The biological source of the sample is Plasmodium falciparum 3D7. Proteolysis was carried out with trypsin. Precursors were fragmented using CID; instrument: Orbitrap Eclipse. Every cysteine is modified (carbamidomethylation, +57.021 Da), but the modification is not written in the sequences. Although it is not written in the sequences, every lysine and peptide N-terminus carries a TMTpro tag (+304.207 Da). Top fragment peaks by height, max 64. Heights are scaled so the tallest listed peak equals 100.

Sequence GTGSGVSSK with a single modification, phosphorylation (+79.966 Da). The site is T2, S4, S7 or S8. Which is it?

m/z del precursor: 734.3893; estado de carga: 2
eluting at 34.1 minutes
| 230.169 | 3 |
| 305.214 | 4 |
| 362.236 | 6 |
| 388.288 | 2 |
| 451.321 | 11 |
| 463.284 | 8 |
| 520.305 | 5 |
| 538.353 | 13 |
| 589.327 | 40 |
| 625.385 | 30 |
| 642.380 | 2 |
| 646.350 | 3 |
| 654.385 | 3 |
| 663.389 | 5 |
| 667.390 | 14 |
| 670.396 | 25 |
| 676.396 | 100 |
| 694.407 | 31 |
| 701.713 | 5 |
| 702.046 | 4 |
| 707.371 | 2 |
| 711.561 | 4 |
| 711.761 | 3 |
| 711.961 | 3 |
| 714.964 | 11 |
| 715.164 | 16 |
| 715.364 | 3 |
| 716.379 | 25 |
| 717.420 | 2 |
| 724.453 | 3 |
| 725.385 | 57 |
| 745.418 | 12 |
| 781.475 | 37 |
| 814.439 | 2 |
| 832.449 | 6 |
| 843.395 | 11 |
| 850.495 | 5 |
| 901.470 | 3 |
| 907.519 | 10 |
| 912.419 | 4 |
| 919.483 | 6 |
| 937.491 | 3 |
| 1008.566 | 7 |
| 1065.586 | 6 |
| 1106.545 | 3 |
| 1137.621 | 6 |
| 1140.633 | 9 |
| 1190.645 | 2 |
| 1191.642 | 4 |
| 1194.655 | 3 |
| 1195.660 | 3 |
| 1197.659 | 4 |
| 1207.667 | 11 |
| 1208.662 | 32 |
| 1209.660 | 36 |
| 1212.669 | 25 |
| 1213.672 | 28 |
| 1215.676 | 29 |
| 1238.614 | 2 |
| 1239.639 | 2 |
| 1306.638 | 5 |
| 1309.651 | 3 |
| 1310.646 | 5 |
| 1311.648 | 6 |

The modification lies on S4, hence GTGS[Phospho]GVSSK. When tested against b2 at 463.284 and b3 at 520.305, the placement at S4 holds and the placement at T2 does not. There is a fit between y3 at 625.385, y5 at 781.475 and b6 at 843.395 and S4, and none between y3 at 625.385, y5 at 781.475 and b6 at 843.395 and S7. The evidence from y2 at 538.353, y3 at 625.385 and y5 at 781.475 fits S4 and not S8.

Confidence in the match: 99%
Matched peaks:
y1 +K	451.32
y2 +S	538.35
y3 +S	625.39
y4 +V	724.45
y5 +G	781.48
y8 +TGS[Phospho]	1106.55
b1 +G	362.24
b2 +T	463.28
b3 +G	520.31
b6 +S[Phospho]GV	843.40
y6-H3PO4	850.50
y7-H3PO4	907.52
y8-H3PO4	1008.57
b4-H3PO4	589.33
b5-H3PO4	646.35
b6-H3PO4	745.42
b7-H3PO4	832.45
b7-H2O	912.42
b8-H3PO4	919.48
parent-H2O^2+	725.39
cleaved tag	305.21